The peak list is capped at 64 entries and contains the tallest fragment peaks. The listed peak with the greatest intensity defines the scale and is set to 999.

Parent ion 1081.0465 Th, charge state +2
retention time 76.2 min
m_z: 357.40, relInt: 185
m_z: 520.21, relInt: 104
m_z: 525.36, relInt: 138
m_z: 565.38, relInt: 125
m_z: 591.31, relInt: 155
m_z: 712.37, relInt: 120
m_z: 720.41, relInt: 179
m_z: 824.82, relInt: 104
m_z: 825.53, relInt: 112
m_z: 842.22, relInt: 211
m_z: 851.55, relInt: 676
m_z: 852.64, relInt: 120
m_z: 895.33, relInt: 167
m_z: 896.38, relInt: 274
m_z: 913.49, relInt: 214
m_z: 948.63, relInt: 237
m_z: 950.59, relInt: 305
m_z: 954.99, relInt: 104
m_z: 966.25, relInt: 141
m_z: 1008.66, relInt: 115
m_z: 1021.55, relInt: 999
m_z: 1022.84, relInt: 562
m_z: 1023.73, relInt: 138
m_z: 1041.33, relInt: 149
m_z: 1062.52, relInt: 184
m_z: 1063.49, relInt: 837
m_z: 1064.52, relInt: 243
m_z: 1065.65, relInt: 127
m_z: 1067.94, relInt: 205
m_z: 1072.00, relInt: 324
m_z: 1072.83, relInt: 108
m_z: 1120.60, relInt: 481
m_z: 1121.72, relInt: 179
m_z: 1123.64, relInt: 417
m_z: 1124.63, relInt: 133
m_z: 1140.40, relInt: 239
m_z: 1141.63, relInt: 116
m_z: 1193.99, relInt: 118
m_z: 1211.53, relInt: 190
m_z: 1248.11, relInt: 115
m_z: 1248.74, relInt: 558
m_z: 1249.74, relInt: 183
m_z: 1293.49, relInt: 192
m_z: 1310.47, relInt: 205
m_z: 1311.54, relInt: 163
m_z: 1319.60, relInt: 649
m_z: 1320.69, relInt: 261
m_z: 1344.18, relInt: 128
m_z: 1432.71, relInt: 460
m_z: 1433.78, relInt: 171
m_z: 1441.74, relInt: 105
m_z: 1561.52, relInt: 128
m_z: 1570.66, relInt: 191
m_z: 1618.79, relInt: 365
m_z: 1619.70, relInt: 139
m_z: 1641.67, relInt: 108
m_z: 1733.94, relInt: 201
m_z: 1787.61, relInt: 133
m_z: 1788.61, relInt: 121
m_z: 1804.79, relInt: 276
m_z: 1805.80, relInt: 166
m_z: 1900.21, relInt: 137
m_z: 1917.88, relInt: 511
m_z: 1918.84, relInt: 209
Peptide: QDLADGELAQVAVMEAYLPK
Assignment confidence: 99%
Not ruled out: none
Modified residues: none
Monoisotopic mass: 2160.0773 Da
Matched intensity: 66%
Backbone bonds with an ion: 13 of 19
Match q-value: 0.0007
Assignments:
y3 357.40
y4 520.21
y5 591.31
y6 720.41
y7 851.55
y8 950.59
y9 1021.55
y10 1120.60
y11 1248.74
y12 1319.60
y13 1432.71
y15 1618.79
y16 1733.94
b8 842.22
b9 913.49
b10 1041.33
b11 1140.40
b12 1211.53
b13 1310.47
b14 1441.74
b15 1570.66
b16 1641.67
b5-H2O 525.36
b7-NH3 712.37
b9-H2O 895.33
b9-NH3 896.38
b13-NH3 1293.49
y17 or b17 1804.79
y18 or b18 1917.88
p-H2O++ 1072.00
y7 isotope 852.64
y10 isotope 1121.72
y11 isotope 1249.74
b13 isotope 1311.54
y12 isotope 1320.69
y13 isotope 1433.78
y15 isotope 1619.70

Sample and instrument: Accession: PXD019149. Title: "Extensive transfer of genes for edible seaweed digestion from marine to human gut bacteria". This sample is of Bacteroides thetaiotaomicron origin. Sample conditions: strain: 3731. Protease used: trypsin. Measured on LTQ Orbitrap Classic (CID). Fragment masses are of low resolution, good to about 0.5 m/z.